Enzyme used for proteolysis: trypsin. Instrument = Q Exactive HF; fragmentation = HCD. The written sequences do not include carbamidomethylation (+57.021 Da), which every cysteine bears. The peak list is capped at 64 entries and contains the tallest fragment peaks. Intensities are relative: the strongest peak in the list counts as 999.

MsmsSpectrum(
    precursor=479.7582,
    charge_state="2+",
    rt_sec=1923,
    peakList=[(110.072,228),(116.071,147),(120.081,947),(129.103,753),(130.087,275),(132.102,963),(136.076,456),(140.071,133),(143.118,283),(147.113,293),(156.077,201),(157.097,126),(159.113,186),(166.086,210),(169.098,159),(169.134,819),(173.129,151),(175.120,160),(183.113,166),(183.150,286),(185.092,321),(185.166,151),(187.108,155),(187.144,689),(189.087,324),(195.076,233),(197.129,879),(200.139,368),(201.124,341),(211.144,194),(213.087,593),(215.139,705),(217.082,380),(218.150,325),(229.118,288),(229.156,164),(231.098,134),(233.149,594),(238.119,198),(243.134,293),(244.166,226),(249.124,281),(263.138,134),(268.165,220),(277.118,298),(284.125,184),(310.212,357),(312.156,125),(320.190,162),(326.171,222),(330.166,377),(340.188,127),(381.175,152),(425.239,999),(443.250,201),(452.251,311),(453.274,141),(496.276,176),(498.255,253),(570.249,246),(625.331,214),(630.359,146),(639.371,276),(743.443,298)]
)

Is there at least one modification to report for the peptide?
No reportable modification.

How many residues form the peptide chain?
Residues: 9.

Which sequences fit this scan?
ETAPVIDTL
Estimated probability: 98%
Lower-ranked matches: none

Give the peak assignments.
425.239 internal PVID
132.102 y1
215.139 y2-H2O
233.149 y2
213.087 b2-H2O
330.166 y3-H2O
310.212 internal PVI
639.371 y6-H2O
498.255 b5
268.165 internal APV
443.250 y4-H2O
284.125 b3-H2O
381.175 b4-H2O
231.098 b2

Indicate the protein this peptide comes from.
Large ribosomal subunit protein uL15 (RPL28, P02406), residues 97 to 105.

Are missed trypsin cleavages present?
It has none.